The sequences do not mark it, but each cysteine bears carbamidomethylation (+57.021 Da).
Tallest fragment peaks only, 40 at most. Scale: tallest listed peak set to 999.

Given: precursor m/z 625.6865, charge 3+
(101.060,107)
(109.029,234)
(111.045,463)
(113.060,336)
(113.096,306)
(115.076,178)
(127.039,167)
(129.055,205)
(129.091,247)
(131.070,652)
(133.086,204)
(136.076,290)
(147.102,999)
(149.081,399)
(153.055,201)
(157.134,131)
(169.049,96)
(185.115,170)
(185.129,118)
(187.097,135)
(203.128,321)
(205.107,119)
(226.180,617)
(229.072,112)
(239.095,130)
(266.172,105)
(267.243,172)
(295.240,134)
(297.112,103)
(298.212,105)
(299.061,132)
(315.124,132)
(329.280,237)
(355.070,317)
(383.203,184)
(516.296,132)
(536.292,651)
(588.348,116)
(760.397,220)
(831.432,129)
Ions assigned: [(136.076, "imm(Y)"), (157.134, "a2"), (185.129, "b2"), (298.212, "b3"), (588.348, "y5"), (760.397, "y7"), (831.432, "y8")]
Best candidate: ALLVTLGAAYAAGDTVNVR
ID confidence: high, 90%
Lower-ranked matches: none close
Mods: none; Explained intensity: 11%; Cleavages seen: 5 of 18; Measured neutral mass: 1874.038 Da; Order taken from the database: A1-L2, V4-A11, G13-D14, T15-R19

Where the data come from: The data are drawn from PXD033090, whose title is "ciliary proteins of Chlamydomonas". The origin of the sample is Chlamydomonas reinhardtii. Sample details: strain: 21gr (CC-1690, mt+); genotype: wild type; material: cilia. Digestion: trypsin. MS instrument: Q Exactive HF | fragmentation: HCD.